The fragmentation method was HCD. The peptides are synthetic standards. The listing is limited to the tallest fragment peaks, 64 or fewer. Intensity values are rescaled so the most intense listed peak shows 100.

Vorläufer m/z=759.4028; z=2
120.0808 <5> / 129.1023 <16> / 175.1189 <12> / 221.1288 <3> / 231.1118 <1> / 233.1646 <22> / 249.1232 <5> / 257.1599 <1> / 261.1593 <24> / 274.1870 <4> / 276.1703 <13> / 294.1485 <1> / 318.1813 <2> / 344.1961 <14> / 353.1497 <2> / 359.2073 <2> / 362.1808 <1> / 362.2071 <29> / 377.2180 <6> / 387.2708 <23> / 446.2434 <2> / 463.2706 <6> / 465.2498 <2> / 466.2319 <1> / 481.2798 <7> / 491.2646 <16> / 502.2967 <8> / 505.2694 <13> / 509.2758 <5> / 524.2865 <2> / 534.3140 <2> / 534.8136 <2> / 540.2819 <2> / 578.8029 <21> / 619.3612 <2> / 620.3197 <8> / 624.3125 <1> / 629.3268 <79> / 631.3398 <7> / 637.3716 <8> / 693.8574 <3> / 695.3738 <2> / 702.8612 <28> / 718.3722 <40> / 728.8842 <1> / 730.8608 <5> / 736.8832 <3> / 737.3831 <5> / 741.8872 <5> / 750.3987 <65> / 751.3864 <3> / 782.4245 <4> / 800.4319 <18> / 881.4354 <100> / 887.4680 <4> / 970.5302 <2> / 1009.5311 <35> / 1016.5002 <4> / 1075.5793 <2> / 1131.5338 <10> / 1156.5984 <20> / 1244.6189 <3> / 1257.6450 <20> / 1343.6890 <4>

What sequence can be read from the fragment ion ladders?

Since the precursor at m/z 759.4028 has charge 2+, its neutral mass is 1516.791 Da.

The y series is read from the C-terminus and starts from water plus a proton (19.018):
y1 175.1189: +156.1011 = R
y2 274.1870: +99.0681 = V
y3 387.2708: +113.0838 = L/I
y4 502.2967: +115.0259 = D
y5 631.3398: +129.0431 = E
y6 718.3722: +87.0324 = S
y7 881.4354: +163.0632 = Y
y8 1009.5311: +128.0957 = K
y9 1156.5984: +147.0673 = F
y10 1257.6450: +101.0466 = T
What is left from the last y ion to MH+: 260.15 = a gap that fits F + L/I (order open)

b series from the N-terminal end, starting value H+ (1.007):
b2 261.1593: +260.1520 = a gap that fits F + L/I (order open)
b3 362.2071: +101.0478 = T
b4 509.2758: +147.0687 = F
b5 637.3716: +128.0958 = K
b6 800.4319: +163.0603 = Y
b7 887.4680: +87.0361 = S
b8 1016.5002: +129.0322 = E
b9 1131.5338: +115.0336 = D
b10 1244.6189: +113.0851 = L/I
b11 1343.6890: +99.0701 = V
Whole peptide (MH+, less water) minus the last b ion: 156.10 = R

These singly charged ions give only part of the sequence: [260.1520]TFKYSEDLVR. L = Leu or Ile.

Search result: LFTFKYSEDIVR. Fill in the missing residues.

The gap of 260.1520 is LF, calculated 260.152.
The whole peptide comes to 1516.793 Da, against 1516.791 measured.

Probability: 0.99
What each peak is: [(175.1189, "y1"), (274.1870, "y2"), (387.2708, "y3"), (502.2967, "y4"), (631.3398, "y5"), (718.3722, "y6"), (881.4354, "y7"), (1009.5311, "y8"), (505.2694, "y8 2+"), (1156.5984, "y9"), (578.8029, "y9 2+"), (1257.6450, "y10"), (629.3268, "y10 2+"), (702.8612, "y11 2+"), (261.1593, "b2"), (362.2071, "b3"), (509.2758, "b4"), (637.3716, "b5"), (800.4319, "b6"), (887.4680, "b7"), (1016.5002, "b8"), (1131.5338, "b9"), (1244.6189, "b10"), (1343.6890, "b11"), (257.1599, "y2-NH3"), (620.3197, "y10-H2O 2+"), (693.8574, "y11-H2O 2+"), (344.1961, "b3-H2O"), (491.2646, "b4-H2O"), (619.3612, "b5-H2O"), (782.4245, "b6-H2O"), (233.1646, "a2"), (481.2798, "a4"), (750.3987, "precursor-H2O 2+"), (221.1288, "internal FT-CO"), (231.1118, "internal FT-H2O"), (249.1232, "internal FT"), (276.1703, "internal FK"), (359.2073, "internal TFK-H2O"), (377.2180, "internal TFK"), (524.2865, "internal FTFK"), (540.2819, "internal TFKY"), (120.0808, "immonium F")]